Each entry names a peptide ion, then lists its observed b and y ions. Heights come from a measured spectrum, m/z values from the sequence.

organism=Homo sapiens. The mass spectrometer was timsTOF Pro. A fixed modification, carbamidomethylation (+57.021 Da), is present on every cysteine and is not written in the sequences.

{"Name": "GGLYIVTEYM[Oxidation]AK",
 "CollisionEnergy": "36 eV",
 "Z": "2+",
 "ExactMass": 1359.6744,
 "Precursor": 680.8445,
 "masses": [657.291, 758.339, 1133.555, 504.282, 857.407, 228.134, 970.491, 528.249, 365.185, 391.198, 603.350],
 "heights": [999, 692, 637, 621, 440, 378, 338, 322, 283, 244, 189],
 "label": ["y5+", "y6+", "y9+", "b5+", "y7+", "b3+", "y8+", "y4+", "y3+", "b4+", "b6+"]}

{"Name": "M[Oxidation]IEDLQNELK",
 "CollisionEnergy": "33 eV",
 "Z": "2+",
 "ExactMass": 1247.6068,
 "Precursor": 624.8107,
 "masses": [988.495, 503.282, 261.127, 389.239, 631.341, 390.169, 744.425, 746.339, 859.452, 505.196, 618.280, 260.197, 860.382, 1101.579],
 "heights": [999, 785, 724, 662, 601, 500, 500, 489, 479, 438, 418, 326, 224, 112],
 "label": ["y8+", "y4+", "b2+", "y3+", "y5+", "b3+", "y6+", "b6+", "y7+", "b4+", "b5+", "y2+", "b7+", "y9+"]}

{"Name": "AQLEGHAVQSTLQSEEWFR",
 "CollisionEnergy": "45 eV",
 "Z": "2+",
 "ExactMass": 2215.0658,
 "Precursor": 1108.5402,
 "masses": [636.310, 853.384, 1509.733, 707.347, 806.416, 981.442],
 "heights": [999, 602, 410, 346, 295, 282],
 "label": ["b6+", "y6+", "y12+", "b7+", "b8+", "y7+"]}

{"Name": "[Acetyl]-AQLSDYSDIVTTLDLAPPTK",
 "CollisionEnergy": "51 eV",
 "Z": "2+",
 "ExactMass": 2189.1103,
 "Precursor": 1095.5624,
 "masses": [442.266, 513.303, 248.160, 557.257, 442.230, 355.198, 345.213, 720.320, 741.414, 1056.594, 854.498, 922.379, 1035.463, 1470.805, 807.352, 626.387, 242.114, 955.546, 1633.868, 1155.662, 1336.627],
 "heights": [999, 324, 265, 262, 225, 213, 196, 194, 182, 182, 174, 162, 162, 157, 128, 105, 85, 85, 77, 71, 28],
 "label": ["y4+", "y5+", "y2+", "b5+", "b4+", "b3+", "y3+", "b6+", "y7+", "y10+", "y8+", "b8+", "b9+", "y14+", "b7+", "y6+", "b2+", "y9+", "y15+", "y11+", "b12+"]}

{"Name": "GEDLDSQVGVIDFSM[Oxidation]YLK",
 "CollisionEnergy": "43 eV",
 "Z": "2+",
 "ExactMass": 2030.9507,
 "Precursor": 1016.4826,
 "masses": [844.368, 1188.597, 745.300, 530.209, 617.241, 302.098, 919.423, 415.182, 804.396, 1032.507, 423.260, 260.197, 1287.665, 1000.458, 901.390, 570.296, 657.328, 1113.542, 1131.575, 1502.756, 1228.569, 1415.724, 1375.638, 1617.783],
 "heights": [999, 884, 799, 569, 549, 485, 485, 435, 365, 360, 355, 340, 275, 265, 260, 245, 190, 180, 175, 175, 135, 125, 110, 55],
 "label": ["b8+", "y10+", "b7+", "b5+", "b6+", "b3+", "y7+", "b4+", "y6+", "y8+", "y3+", "y2+", "y11+", "b10+", "b9+", "y4+", "y5+", "b11+", "y9+", "y13+", "b12+", "y12+", "b13+", "y14+"]}

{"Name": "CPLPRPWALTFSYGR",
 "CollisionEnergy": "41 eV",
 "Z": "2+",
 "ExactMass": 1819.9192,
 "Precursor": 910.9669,
 "masses": [371.175, 232.140, 978.498, 624.329, 482.236, 1197.605, 914.473, 843.436, 1192.630],
 "heights": [999, 967, 919, 902, 854, 693, 403, 161, 161],
 "label": ["b3+", "y2+", "b8+", "b5+", "y4+", "y10+", "y8+", "y7+", "b10+"]}

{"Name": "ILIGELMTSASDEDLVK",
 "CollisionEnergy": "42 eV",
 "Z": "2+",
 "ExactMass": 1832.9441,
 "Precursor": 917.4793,
 "masses": [246.181, 397.281, 805.394, 639.408, 340.259, 876.431, 1064.511, 1308.635, 770.448, 871.496, 963.463, 359.265, 526.324, 227.175, 603.335, 1195.551],
 "heights": [999, 907, 662, 652, 601, 581, 449, 428, 398, 326, 326, 245, 245, 235, 224, 102],
 "label": ["y2+", "b4+", "y7+", "b6+", "b3+", "y8+", "y10+", "y12+", "b7+", "b8+", "y9+", "y3+", "b5+", "b2+", "y5+", "y11+"]}

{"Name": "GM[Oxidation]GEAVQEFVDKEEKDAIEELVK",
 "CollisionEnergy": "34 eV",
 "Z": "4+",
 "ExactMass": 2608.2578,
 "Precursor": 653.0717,
 "masses": [246.181, 488.308, 801.472, 822.938, 715.891, 587.322, 896.472, 689.292, 960.994, 1074.557, 462.165, 730.435, 1110.076, 617.350, 1061.486, 205.064, 916.499, 773.404, 1025.023, 1302.679, 561.234, 1044.594],
 "heights": [999, 822, 632, 571, 469, 449, 428, 421, 394, 380, 374, 367, 340, 326, 306, 285, 285, 272, 184, 184, 156, 102],
 "label": ["y2+", "y4+", "y7+", "y14++", "y12++", "y10++", "y15++", "b7+", "y16++", "y18++", "b5+", "y6+", "y19++", "y5+", "b19++", "b2+", "y8+", "y13++", "y17++", "y11+", "b6+", "y9+"]}

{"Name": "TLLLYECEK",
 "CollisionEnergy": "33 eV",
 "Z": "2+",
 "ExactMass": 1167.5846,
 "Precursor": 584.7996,
 "masses": [215.139, 728.292, 841.376, 436.186, 954.460, 441.307, 565.229, 328.223],
 "heights": [999, 907, 700, 678, 574, 562, 471, 368],
 "label": ["b2+", "y5+", "y6+", "y3+", "y7+", "b4+", "y4+", "b3+"]}

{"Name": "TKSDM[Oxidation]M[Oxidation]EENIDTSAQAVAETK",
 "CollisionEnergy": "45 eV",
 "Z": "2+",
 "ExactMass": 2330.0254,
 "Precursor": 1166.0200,
 "masses": [579.244, 547.309, 448.240, 1427.567, 726.280, 1120.548, 746.404, 377.203, 618.346, 904.473],
 "heights": [999, 919, 735, 609, 597, 471, 425, 333, 264, 241],
 "label": ["b5+", "y5+", "y4+", "b12+", "b6+", "y11+", "y7+", "y3+", "y6+", "y9+"]}